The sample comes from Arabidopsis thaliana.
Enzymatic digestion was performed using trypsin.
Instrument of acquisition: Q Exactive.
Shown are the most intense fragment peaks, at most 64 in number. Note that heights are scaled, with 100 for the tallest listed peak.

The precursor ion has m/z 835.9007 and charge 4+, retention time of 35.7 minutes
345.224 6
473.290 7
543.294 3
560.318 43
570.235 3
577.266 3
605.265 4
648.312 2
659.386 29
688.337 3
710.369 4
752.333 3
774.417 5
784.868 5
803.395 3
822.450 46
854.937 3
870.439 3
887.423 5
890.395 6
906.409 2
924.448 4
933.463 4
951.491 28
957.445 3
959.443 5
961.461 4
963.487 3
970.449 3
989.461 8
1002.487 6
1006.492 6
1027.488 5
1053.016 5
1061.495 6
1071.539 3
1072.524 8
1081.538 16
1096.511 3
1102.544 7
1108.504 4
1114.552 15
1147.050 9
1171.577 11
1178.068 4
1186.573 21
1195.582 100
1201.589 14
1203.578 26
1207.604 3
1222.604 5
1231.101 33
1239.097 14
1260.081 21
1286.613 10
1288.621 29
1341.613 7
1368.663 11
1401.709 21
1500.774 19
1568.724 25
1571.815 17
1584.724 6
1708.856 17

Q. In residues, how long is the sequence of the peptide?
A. Number of residues: 31.

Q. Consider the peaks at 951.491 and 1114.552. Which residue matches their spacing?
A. That is a gap of 163.061, so it matches tyrosine (Y) (residue mass 163.063).

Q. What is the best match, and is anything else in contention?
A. GM[Oxidation]VDSVFQAPMGTGTHHAVLSSYEYVSQGLR (99%)

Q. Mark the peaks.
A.
345.224 y(3)
473.290 y(4)
543.294 y(5)-NH3
560.318 y(5)
577.266 a(6)
605.265 b(6)
659.386 y(6)
688.337 b(7)-CH4SO
752.333 b(7)
822.450 y(7)
854.937 y(15)++
887.423 b(9)-CH4SO
951.491 y(8)
970.449 b(19)++
1002.487 y(18)++
1053.016 y(19)++
1061.495 b(21)-H2O++
1072.524 y(20)-H2O++
1081.538 y(20)++
1114.552 y(9)
1147.050 y(21)++
1186.573 y(22)-H2O++
1195.582 y(22)++
1201.589 y(10)
1222.604 y(23)-NH3++
1231.101 y(23)++
1260.081 b(24)++
1286.613 y(24)-NH3++
1288.621 y(11)
1341.613 b(25)++
1368.663 y(25)++
1401.709 y(12)
1500.774 y(13)
1568.724 b(16)-CH4SO
1571.815 y(14)
1708.856 y(15)

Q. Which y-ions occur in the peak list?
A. y3, y4, y5, y6, y7, y8, y9, y10, y11, y12, y13, y14, y15, y18, y19, y20, y21, y22, y23 and y25.

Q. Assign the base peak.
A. m/z: 1195.582 | Ion: y(22)++ | Description: the last 22 residues (PMGTGTHHAVLSSYEYVSQGLR), charge 2+

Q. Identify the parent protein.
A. Ribulose bisphosphate carboxylase/oxygenase activase, chloroplastic (RCA, P10896), residues 90 to 120; the same sequence is also encoded elsewhere (other genes: 1).